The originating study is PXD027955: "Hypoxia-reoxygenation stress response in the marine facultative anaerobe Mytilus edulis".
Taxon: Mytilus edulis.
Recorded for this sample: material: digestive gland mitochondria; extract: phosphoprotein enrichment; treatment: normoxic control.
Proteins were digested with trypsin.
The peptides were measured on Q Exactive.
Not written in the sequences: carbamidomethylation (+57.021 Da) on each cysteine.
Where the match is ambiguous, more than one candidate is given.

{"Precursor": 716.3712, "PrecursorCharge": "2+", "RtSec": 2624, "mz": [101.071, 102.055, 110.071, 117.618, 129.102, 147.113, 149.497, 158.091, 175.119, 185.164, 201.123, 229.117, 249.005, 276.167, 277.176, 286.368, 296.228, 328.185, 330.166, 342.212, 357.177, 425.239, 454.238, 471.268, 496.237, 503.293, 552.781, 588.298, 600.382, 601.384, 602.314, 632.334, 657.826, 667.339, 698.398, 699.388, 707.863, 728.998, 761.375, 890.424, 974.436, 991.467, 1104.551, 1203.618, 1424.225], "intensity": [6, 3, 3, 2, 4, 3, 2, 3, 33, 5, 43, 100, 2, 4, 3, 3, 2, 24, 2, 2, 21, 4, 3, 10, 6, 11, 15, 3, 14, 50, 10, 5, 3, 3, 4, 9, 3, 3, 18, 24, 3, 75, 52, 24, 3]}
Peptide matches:
1. VEVLTEEEKAER: high
Modifications: none | Molecular formula: C60H102N16O24 | Calculated mass: 1430.7253 Da | Precursor error: +1.8 ppm | Observed mass: 1430.728 Da | Residues the ladder does not order: V1-E2, K9-E11
Ions assigned: 102.055: imm. E, 158.091: y1-NH3, 175.119: y1, 201.123: a2, 229.117: b2, 328.185: b3, 496.237: y8++, 503.293: y4, 552.781: y9++, 602.314: y10++, 632.334: y5, 657.826: y11-H2O++, 707.863: precursor-NH3++, 761.375: y6, 890.424: y7, 974.436: y8-NH3, 991.467: y8, 1104.551: y9, 1203.618: y10